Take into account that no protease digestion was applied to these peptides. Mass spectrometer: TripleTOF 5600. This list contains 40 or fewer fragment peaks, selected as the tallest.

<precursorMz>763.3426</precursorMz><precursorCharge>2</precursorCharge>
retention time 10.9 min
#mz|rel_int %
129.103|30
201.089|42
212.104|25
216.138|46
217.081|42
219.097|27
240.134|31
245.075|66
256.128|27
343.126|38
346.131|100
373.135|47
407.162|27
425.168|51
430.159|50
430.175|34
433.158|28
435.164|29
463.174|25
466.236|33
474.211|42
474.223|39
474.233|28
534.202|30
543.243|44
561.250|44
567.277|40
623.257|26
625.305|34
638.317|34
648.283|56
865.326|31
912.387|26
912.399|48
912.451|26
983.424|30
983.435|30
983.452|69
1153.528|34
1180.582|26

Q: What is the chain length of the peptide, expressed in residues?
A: 14 amino acid residues.

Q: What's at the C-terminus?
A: D, that is, aspartate.

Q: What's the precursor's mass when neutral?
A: Using (m/z − 1.00728) × 2, the mass is 1524.671 Da.

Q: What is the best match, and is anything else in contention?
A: {"DEQGLATYSKSPDD": 0.90}

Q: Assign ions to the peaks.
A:
217.081  a(2)
245.075  b(2)
346.131  y(3)
373.135  b(3)
430.159  b(4)
433.158  y(4)
543.243  b(5)
561.250  y(5)
648.283  y(6)
912.399  y(8)
983.435  y(9)
1153.528  y(11)

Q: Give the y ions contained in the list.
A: y3, y4, y5, y6, y8, y9 and y11.